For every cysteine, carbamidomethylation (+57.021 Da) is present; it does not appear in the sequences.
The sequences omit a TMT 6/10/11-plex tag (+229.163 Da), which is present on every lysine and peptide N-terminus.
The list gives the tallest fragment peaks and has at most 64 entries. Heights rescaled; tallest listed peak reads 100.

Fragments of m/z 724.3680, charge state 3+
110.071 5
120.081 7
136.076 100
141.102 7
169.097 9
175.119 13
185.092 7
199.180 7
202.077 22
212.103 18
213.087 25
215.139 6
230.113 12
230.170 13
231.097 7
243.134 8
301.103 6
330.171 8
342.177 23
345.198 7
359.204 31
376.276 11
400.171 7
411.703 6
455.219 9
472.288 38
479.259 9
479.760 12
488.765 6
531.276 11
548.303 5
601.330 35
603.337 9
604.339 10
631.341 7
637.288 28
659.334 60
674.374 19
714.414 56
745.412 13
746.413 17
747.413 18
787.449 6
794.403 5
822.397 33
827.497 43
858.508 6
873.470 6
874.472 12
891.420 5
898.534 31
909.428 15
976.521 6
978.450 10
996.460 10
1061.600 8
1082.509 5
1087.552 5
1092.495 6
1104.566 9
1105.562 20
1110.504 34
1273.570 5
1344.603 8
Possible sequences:
1. DWQYSSNYAIIEIPSR 99%
PTMs: only the fixed ones; Chemical formula: C96[13C]4H148N23[15N]O30; Monoisotopic mass: 2170.0898 Da; Mass error: -3.5 ppm
Peak annotations:
Y immonium	136.076
b(3)	659.334
y(6)	714.414
y(7)	827.497
y(4)	472.288
y(5)	601.330
b(7)	1110.504
b(4)	822.397
y(8)	898.534
y(3)	359.204
y(3)-NH3	342.177
b(5)	909.428
y(1)	175.119
tag ion	230.170
b(2)	531.276
b(6)	996.460
b(6)-H2O	978.450
y(9)	1061.600
internal IE	243.134
b(9)	1344.603
b(1)	345.198
internal PS	185.092
a(3)	631.341
internal IE-CO	215.139
b(7)-H2O	1092.495
b(5)-H2O	891.420
b(8)	1273.570
a(7)	1082.509
a(4)	794.403

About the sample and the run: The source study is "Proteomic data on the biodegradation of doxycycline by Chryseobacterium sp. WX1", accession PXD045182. The sample was prepared from Chryseobacterium sp. P567. The sample: strain: WX1; material: cells; time: 24 h; medium: doxycycline degradation medium. Proteolytic enzyme: trypsin. The measurements used Orbitrap Exploris 480 as the mass spectrometer and HCD for fragmentation.